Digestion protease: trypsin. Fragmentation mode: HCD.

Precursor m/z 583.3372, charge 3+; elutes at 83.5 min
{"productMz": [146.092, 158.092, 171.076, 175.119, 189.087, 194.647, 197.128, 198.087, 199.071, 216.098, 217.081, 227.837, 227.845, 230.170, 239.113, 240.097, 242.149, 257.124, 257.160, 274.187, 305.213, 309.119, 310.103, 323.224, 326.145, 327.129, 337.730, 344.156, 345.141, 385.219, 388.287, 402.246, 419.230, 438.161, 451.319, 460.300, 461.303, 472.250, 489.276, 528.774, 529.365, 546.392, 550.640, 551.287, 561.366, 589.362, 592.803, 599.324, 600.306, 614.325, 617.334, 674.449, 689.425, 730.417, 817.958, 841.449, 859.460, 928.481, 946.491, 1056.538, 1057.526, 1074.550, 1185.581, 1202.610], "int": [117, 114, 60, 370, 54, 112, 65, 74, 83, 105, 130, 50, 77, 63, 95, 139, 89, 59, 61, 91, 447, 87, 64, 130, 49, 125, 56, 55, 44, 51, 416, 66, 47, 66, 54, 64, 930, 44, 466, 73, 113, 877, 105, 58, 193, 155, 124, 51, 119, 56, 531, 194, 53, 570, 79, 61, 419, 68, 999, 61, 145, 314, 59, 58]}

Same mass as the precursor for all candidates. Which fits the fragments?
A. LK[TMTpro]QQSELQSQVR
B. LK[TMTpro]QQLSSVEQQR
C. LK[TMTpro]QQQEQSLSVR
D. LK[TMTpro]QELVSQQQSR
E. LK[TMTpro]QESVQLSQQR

Answer: A

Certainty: 99%
Assignments: 158.09 y1-17, 175.12 y1, 189.09 internal SE-28, 198.09 internal QS-18, 199.07 internal SE-18, 216.10 internal QS, 217.08 internal SE, 242.15 internal LQ, 257.12 internal QQ, 257.16 y2-17, 274.19 y2, 305.21 cleaved tag, 326.15 internal QQS-18, 327.13 internal QSE-18, 337.73 b3(2+), 344.16 internal QQS, 345.14 internal QSE, 385.22 y3-17, 402.25 y3, 472.25 y4-17, 489.28 y4, 528.77 y9-18(2+), 529.37 b2-17, 546.39 b2, 561.37 internal K[TMTpro]Q, 592.80 y10-18(2+), 599.32 y5-18, 600.31 y5-17, 617.33 y5, 674.45 b3, 689.43 internal K[TMTpro]QQ, 730.42 y6, 817.96 y11(2+), 841.45 y7-18, 859.46 y7, 928.48 y8-18, 946.49 y8, 1056.54 y9-18, 1057.53 y9-17, 1074.55 y9, 1185.58 y10-17, 1202.61 y10